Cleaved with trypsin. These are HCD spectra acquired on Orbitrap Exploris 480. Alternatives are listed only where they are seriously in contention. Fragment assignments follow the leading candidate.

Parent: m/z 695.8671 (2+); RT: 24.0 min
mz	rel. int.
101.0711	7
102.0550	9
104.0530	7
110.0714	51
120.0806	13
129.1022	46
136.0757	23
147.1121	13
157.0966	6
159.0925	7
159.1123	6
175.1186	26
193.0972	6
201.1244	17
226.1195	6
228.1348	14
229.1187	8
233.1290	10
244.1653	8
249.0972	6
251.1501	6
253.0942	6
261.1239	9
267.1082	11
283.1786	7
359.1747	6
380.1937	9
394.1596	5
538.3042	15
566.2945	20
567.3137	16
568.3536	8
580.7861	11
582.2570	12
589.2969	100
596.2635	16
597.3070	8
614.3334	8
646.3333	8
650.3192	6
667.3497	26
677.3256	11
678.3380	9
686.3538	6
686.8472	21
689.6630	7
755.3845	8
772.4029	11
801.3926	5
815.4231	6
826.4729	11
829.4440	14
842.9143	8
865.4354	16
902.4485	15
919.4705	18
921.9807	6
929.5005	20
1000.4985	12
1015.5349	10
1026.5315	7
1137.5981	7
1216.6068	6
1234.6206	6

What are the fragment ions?
mz,ion
175.1186,y1+ +R
614.3334,y5+
772.4029,y7+ +SA
919.4705,y8+ +F
1234.6206,y11+ +AMI
646.3333,y12++ +G
157.0966,b2+ +VG
228.1348,b3+ +A
359.1747,b4+ +M
1216.6068,b12+
597.3070,y5-NH3+
755.3845,y7-NH3+
902.4485,y8-NH3+
1015.5349,y9-NH3+
129.1022,a2+
226.1195,internal-APG
102.0550,imm(E)
104.0530,imm(M)
120.0806,imm(F)

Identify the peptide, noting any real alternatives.
VGAMIFSAPGRER (high)